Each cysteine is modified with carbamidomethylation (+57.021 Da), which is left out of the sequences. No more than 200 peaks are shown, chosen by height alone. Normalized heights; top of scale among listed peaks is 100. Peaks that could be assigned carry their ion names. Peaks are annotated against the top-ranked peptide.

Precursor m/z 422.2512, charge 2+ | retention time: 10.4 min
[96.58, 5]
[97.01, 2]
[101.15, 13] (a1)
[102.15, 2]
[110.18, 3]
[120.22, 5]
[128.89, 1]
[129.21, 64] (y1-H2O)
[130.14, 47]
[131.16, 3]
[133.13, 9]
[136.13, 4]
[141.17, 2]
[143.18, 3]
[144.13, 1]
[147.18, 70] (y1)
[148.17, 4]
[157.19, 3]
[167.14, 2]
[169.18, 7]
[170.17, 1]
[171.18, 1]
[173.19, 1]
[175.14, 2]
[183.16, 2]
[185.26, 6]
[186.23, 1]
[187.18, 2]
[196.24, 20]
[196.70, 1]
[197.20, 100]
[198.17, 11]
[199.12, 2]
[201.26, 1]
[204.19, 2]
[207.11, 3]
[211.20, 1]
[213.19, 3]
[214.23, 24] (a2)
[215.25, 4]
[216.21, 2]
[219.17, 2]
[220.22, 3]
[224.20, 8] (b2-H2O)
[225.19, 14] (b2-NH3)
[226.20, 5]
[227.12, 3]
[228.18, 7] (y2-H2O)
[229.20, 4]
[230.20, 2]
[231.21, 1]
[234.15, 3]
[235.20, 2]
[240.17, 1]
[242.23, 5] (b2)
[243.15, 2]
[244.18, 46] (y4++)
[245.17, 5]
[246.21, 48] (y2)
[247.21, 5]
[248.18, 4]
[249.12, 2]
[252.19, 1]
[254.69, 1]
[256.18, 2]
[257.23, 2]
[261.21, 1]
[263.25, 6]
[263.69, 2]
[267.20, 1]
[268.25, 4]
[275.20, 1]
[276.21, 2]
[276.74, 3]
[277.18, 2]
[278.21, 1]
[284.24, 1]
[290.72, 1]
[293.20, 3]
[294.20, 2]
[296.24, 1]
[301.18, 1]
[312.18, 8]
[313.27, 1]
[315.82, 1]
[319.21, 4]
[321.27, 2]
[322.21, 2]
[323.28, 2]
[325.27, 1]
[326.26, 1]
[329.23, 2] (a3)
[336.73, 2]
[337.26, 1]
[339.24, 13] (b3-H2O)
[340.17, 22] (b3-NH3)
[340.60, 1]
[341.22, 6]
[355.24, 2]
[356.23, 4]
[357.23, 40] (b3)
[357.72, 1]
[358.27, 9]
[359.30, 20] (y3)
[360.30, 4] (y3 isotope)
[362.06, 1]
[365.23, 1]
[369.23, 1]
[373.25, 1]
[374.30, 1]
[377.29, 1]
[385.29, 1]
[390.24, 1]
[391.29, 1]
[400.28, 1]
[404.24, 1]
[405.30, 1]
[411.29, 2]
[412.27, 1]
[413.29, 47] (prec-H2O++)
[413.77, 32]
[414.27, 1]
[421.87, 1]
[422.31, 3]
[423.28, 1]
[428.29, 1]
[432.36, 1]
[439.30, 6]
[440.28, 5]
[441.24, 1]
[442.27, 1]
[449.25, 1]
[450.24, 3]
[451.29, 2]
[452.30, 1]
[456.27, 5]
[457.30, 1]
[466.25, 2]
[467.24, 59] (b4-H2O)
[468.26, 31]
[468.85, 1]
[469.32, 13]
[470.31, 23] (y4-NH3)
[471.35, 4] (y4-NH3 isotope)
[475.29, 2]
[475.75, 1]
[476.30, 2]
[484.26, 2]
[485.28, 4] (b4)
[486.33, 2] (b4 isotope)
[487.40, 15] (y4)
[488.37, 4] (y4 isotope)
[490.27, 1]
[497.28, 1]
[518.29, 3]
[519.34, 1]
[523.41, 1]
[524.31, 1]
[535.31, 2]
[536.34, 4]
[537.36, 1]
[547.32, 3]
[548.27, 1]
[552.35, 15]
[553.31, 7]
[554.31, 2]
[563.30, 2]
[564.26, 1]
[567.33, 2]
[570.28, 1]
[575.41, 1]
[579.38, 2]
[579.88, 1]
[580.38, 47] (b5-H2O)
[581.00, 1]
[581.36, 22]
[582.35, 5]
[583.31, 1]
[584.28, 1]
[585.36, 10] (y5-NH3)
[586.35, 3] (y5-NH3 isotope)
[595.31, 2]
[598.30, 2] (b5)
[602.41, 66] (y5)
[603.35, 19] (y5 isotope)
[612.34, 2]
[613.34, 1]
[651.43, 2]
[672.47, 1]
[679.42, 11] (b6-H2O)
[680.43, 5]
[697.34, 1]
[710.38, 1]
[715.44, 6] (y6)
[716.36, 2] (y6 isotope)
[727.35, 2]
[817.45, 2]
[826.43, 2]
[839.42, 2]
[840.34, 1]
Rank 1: QIDQIVK
ID confidence: 0.99
Not ruled out: none in contention
Elemental formula: C37H66N10O12; Calculated mass: 842.4862 Da; Error: +2.0 ppm; Intensity explained: 53%; Bond coverage: 6 of 6; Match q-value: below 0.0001; Source protein: Acetolactate synthase small subunit (Nmar_1071, A9A4I9); Measured neutral mass: 842.488 Da; Residues the ladder does not order: none

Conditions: The sample material stems from Nitrosopumilus maritimus SCM1. Sample details: strain: SCM1; material: whole cells; medium: trace metal clean medium with 1 mM ammonia. Protease used: trypsin. Acquisition was done on Orbitrap Fusion. Fragments were measured at unit resolution, so match them within 0.5 m/z.